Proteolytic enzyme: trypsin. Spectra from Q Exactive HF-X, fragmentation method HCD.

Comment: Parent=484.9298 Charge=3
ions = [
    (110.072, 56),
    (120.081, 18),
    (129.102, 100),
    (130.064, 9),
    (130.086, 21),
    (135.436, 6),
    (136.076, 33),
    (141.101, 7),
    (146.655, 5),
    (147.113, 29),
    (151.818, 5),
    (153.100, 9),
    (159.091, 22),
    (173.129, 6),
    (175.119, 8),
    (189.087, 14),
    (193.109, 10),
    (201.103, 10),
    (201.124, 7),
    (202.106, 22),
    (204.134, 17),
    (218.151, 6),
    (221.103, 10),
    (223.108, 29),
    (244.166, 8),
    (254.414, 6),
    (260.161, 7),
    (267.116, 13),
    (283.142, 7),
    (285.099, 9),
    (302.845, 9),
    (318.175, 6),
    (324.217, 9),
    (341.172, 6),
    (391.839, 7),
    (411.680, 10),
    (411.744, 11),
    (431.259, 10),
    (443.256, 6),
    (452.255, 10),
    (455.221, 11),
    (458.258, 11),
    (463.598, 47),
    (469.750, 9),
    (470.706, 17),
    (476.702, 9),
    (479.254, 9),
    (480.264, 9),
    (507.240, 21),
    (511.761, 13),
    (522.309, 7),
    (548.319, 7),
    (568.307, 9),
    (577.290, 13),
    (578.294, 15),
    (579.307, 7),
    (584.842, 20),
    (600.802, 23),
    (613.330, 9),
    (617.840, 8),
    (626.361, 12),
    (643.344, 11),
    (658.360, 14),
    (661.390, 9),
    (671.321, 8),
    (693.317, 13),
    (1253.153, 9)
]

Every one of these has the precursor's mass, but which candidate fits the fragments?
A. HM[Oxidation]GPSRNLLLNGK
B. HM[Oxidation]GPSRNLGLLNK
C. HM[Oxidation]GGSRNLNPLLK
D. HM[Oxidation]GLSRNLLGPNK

A, HM[Oxidation]GPSRNLLLNGK. Matching b and y ions: 10 for A, 6 for B, 4 for C and 4 for D.

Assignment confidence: 99%
Peak labels: Imm-H 110.072; y1-H2O 129.102; y1-NH3 130.086; y1 147.113; y2 204.134; b2-CH4SO 221.103; b2 285.099; y3 318.175; y4 431.259; b8^2+ 455.221; precursor-CH4SO^3+ 463.598; precursor-NH3^3+ 479.254; b9^2+ 511.761; b10^2+ 568.307; y11^2+ 584.842; y12-CH4SO^2+ 626.361; y12^2+ 658.360